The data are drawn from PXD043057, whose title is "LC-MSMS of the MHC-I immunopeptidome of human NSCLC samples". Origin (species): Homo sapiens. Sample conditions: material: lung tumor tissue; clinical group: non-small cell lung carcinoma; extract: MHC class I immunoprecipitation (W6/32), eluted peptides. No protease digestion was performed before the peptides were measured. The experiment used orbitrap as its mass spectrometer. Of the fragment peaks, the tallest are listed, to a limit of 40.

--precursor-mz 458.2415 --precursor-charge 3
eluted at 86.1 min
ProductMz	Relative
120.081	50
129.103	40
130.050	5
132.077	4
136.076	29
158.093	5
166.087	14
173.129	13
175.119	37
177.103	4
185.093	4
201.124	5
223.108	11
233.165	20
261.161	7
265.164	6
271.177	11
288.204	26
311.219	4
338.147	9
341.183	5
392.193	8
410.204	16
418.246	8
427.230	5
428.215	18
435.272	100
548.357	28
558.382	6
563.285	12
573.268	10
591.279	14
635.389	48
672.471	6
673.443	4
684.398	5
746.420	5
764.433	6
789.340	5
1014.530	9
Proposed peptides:
* ETKSYESLFIR: 0.99
Chemical formula: C62H97N15O20
Calculated monoisotopic mass: 1371.7034 Da
Intensity explained: 71%
Cleavages seen: 7 of 10
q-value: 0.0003
Protein's organism: Homo sapiens
Observed mass: 1371.703 Da
What each peak is: 120.081 (imm(F)); 136.076 (imm(Y)); 158.093 (y1-NH3); 173.129 (int. SL-CO); 175.119 (y1); 201.124 (int. SL); 233.165 (int. LF-CO); 261.161 (int. LF); 271.177 (y2-NH3); 288.204 (y2); 341.183 (b3-H2O); 418.246 (y3-NH3); 428.215 (b4-H2O); 435.272 (y3); 548.357 (y4); 591.279 (b5-H2O); 635.389 (y5); 746.420 (y6-H2O); 764.433 (y6); 1014.530 (y8)